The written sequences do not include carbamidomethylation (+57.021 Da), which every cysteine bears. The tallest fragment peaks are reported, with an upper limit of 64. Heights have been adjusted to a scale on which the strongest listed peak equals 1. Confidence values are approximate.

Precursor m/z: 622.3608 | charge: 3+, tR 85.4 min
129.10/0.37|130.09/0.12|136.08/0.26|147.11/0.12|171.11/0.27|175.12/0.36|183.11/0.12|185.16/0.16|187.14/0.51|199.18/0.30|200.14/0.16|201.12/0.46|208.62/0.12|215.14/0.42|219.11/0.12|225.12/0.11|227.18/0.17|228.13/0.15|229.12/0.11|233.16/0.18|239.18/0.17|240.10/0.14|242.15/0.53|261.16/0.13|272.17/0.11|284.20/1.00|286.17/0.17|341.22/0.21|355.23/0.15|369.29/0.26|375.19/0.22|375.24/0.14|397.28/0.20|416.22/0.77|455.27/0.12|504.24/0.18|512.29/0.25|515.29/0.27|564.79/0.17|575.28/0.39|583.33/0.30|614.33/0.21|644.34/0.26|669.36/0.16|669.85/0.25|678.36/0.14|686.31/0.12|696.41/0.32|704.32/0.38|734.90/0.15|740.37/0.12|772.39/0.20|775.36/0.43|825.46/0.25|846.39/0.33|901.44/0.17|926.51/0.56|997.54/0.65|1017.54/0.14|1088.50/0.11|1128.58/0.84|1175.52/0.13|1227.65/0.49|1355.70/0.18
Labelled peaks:
171.11 → b2
175.12 → y1
183.11 → int SL-18
199.18 → int LI-28
200.14 → int QV-28
201.12 → int SL
227.18 → int LI
228.13 → int QV
242.15 → int IQ
284.20 → b3
341.22 → int IQV
355.23 → int IIQ
369.29 → a4
375.24 → y3
397.28 → b4
512.29 → y4
564.79 → y10^2
583.33 → y5
614.33 → y11^2
678.36 → y12^2
696.41 → y6
734.90 → y13^2
825.46 → y7
926.51 → y8
997.54 → y9
1128.58 → y10
1227.65 → y11
1355.70 → y12
ID: IGLIIQVMATELAHSLR
Reliability: very strong
Mods: none
Calculated mass: 1864.0604 Da
Intensity explained: 53%
Bond coverage: 14 of 16
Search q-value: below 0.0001
Precursor neutral mass: 1864.061 Da
Apparently also in the isolation window: TSFIQYLLEQEVPGSR [z=3] - y4 416.22, y5 515.29, y6 644.34, y7 772.39, y8 901.44

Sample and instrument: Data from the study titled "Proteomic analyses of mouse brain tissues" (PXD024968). Source species: Mus musculus. Protease for the digest: trypsin. For these measurements the instrument was Q Exactive HF and fragmentation was done by HCD.